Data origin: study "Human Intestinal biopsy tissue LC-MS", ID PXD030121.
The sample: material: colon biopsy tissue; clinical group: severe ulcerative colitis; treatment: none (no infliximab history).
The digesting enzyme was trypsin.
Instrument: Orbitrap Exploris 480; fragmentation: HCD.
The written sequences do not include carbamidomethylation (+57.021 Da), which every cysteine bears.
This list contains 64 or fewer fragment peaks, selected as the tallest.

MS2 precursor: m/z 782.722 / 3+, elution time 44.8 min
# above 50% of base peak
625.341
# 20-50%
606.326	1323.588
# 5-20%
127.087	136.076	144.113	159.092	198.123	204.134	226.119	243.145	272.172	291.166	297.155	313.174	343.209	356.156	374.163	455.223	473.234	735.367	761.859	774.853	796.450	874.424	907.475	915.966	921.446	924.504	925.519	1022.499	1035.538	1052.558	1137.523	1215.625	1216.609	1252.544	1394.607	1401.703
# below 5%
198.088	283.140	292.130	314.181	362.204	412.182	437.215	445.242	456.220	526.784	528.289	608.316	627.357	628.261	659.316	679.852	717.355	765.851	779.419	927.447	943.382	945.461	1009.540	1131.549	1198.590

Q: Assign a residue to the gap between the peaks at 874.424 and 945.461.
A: Observed difference: 71.037. Matching residue: alanine (A). Residue mass: 71.037.

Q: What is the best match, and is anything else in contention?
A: ASQSVSSNLAWYQQK[Carbamyl]PGQAPR
ID confidence: 0.90
Runners-up: none

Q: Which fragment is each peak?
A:
y2	272.17
y3	343.21
y5	528.29
y6	625.34
y6^2	313.17
y7	796.45
y8	924.50
y9	1052.56
y9^2	526.78
y10	1215.63
y10^2	608.32
y11	1401.70
b4	374.16
b5	473.23
b9	874.42
b10	945.46
b11	1131.55
y7-NH3	779.42
y8-NH3	907.48
y9-NH3	1035.54
y10-NH3	1198.59
b4-H2O	356.16
b5-H2O	455.22
b10-H2O	927.45
a5	445.24
int PGQ	283.14
int YQ	292.13
int QAP	297.16
imm(Y)	136.08
imm(W)	159.09

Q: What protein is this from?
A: Immunoglobulin kappa variable 3D-15 (IGKV3D-15, A0A087WSY6), residues 45 to 65; the same sequence is also encoded elsewhere (other genes: 1).

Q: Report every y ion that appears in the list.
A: y2, y3, y5, y6, y7, y8, y9, y10 and y11.